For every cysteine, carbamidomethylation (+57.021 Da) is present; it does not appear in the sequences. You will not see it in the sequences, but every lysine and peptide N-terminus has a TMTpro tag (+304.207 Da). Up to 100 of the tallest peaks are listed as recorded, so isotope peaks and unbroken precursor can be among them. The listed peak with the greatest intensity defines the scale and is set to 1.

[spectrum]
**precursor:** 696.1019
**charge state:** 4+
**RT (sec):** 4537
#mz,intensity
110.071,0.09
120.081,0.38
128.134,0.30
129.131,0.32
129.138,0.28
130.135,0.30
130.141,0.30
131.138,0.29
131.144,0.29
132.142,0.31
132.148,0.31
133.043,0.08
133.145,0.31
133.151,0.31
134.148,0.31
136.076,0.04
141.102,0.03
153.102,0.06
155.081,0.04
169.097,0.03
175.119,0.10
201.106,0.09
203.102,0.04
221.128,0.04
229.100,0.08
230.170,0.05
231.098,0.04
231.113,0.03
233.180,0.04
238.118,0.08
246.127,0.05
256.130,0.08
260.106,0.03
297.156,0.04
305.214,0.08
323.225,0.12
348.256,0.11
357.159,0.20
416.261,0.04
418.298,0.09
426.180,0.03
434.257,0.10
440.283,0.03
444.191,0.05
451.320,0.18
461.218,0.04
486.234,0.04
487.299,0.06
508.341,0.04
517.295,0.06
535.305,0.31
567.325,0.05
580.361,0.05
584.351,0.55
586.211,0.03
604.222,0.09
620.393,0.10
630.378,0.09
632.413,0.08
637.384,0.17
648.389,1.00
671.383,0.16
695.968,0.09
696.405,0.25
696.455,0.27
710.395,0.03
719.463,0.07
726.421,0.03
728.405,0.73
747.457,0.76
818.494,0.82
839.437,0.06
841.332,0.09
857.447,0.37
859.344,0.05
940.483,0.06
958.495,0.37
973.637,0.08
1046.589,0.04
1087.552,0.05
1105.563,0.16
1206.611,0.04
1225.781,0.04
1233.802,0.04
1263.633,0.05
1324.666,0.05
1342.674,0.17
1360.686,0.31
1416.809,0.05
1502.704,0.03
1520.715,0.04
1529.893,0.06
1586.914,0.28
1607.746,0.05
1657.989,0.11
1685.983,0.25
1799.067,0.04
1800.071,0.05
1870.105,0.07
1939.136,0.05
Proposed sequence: ETLVAPMQSCPGTFTEGSPAQLR (prob. 0.99)
Precursor error: -0.5 ppm | Backbone bonds with an ion: 20 of 22 | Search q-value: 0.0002 | Measured neutral mass: 2780.378 Da | Stretches of unproven order: P6-M7, Q21-L22
Labelled peaks:
- 120.081: immonium F
- 128.134: reporter ion
- 129.131: reporter ion
- 129.138: reporter ion
- 130.135: reporter ion
- 130.141: reporter ion
- 131.138: reporter ion
- 131.144: reporter ion
- 132.142: reporter ion
- 132.148: reporter ion
- 133.043: immonium C(cam)
- 133.145: reporter ion
- 133.151: reporter ion
- 134.148: reporter ion
- 141.102: int AP-CO
- 155.081: int PG
- 169.097: int AP
- 175.119: y1
- 201.106: int PM-CO
- 203.102: int TE-CO
- 229.100: int PM
- 231.098: int TE
- 238.118: int PGT-H2O
- 256.130: int PGT
- 260.106: int MQ
- 297.156: int PAQ
- 305.214: tag ion
- 357.159: int PMQ
- 416.261: y3
- 434.257: b1
- 444.191: int PMQS
- 487.299: y4
- 517.295: b2-H2O
- 535.305: b2
- 567.325: y5-NH3
- 584.351: y5
- 604.222: int PMQSC
- 620.393: a3
- 630.378: b3-H2O
- 648.389: b3
- 671.383: y6
- 710.395: y7-H2O
- 719.463: a4
- 728.405: y7
- 747.457: b4
- 818.494: b5
- 839.437: y8-H2O
- 857.447: y8
- 940.483: y9-H2O
- 958.495: y9
- 1046.589: b7
- 1087.552: y10-H2O
- 1105.563: y10
- 1206.611: y11
- 1263.633: y12
- 1342.674: y13-H2O
- 1360.686: y13
- 1502.704: y14-H2O
- 1520.715: y14
- 1607.746: y15

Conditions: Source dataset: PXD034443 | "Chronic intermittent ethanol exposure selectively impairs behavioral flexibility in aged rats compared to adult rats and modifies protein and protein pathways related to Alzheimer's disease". Species sampled: Rattus norvegicus. The sample: material: hippocampus; time: aged (70 weeks old at start); tmt mix: ethanol gavage and water gavage rats; fraction: 23. Cleaved with trypsin. The instrument in this experiment was Q Exactive HF.